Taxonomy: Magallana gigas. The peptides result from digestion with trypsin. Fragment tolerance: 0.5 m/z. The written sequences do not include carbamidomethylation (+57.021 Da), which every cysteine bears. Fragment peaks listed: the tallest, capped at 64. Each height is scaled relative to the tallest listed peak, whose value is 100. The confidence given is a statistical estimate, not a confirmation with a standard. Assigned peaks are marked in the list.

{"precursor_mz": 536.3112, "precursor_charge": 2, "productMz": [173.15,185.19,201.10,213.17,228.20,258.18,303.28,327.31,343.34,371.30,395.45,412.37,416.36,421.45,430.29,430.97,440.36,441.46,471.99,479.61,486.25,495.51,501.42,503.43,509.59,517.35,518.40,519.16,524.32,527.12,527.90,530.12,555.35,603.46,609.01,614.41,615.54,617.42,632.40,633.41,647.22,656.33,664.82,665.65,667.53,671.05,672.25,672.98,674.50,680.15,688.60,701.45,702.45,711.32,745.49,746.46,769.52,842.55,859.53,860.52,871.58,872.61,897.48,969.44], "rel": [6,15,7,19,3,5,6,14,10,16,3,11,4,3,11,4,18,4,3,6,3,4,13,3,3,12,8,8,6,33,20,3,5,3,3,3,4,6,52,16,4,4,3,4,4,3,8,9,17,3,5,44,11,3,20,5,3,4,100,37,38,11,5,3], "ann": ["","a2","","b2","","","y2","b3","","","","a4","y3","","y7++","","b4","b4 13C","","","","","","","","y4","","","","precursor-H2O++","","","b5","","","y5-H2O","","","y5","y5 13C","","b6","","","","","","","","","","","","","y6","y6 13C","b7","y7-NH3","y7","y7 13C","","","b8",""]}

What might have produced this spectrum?
* IVNIDTLQR: firm, 99%

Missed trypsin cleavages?
None were missed.

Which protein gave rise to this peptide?
NADH dehydrogenase [ubiquinone] 1 alpha subcomplex subunit 9, mitochondrial (A0A8W8N6W0), residues 324 to 332 (other genes whose proteins hold it: 5).

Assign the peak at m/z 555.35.
m/z: 555.35 | Ion: b5 | Description: the first 5 residues (IVNID), charge 1+

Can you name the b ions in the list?
b2, b3, b4, b5, b6, b7 and b8.